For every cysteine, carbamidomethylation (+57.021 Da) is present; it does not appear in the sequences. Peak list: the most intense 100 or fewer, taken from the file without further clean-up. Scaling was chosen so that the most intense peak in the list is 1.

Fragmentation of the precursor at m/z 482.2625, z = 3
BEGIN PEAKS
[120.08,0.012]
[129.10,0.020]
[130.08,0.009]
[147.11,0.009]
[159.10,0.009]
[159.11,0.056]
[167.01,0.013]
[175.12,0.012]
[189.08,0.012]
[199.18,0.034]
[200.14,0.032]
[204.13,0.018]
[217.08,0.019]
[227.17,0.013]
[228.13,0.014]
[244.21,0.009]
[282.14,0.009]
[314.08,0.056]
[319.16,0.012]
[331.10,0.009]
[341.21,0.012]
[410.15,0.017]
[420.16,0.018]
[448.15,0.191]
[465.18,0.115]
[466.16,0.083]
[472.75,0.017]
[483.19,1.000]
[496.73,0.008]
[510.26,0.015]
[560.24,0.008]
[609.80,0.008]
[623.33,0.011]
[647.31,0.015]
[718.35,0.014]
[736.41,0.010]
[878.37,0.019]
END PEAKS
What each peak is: y1+ (175.12), y4+ (510.26), y5+ (647.31), y6+ (718.35), y7+ (878.37), y10++ (609.80), b2+ (227.17), a2+ (199.18), imm. F (120.08)
Best hit: LLLNLCAHSFTR
Assignment confidence: 90%
PTMs: only the fixed ones
Chemical formula: C64H105N19O17S
Monoisotopic mass: 1443.7657 Da
Precursor mass error: +0.0 ppm
Matched intensity: 7%
Bonds covered: 6 of 11
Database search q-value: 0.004
Measured neutral mass: 1443.766 Da
Order taken from the database: L3-L5, S9-T11

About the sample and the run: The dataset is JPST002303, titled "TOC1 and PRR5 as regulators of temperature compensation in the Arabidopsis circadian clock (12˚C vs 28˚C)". Organism(s): Arabidopsis thaliana. Peptides were generated by digestion with trypsin. Fragment spectra were generated by HCD and measured on Orbitrap Exploris 480.